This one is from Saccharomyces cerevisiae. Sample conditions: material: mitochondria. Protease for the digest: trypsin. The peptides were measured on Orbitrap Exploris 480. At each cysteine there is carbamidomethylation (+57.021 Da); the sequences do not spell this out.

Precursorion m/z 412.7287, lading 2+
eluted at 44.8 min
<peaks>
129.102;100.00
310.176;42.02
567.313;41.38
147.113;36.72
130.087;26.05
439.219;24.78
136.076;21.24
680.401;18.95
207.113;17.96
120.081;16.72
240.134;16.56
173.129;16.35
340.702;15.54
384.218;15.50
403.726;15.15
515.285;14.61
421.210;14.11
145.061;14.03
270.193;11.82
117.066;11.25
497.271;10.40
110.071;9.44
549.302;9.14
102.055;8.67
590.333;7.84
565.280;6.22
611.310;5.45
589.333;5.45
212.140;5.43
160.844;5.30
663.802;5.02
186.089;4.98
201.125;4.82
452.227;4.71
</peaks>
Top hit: GSLKEYK
Certainty: near certain, 99%
Modified residues: none; Theoretical neutral mass: 823.4440 Da; Precursor error: -1.4 ppm; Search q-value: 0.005; Protein's organism: Saccharomyces cerevisiae; Observed mass: 823.443 Da; Peptide ends: one end was not made by the enzyme; Order taken from the database: none
Annotated peaks: 147.113 [y1], 310.176 [y2], 439.219 [y3], 567.313 [y4], 680.401 [y5], 340.702 [y5 2+], 384.218 [y6 2+], 145.061 [b2], 515.285 [b5], 129.102 [y1-H2O], 130.087 [y1-NH3], 421.210 [y3-H2O], 549.302 [y4-H2O], 240.134 [b3-H2O], 497.271 [b5-H2O], 117.066 [a2], 403.726 [parent-H2O 2+], 173.129 [int(SL-CO)], 201.125 [int(SL)], 102.055 [E immonium], 136.076 [Y immonium]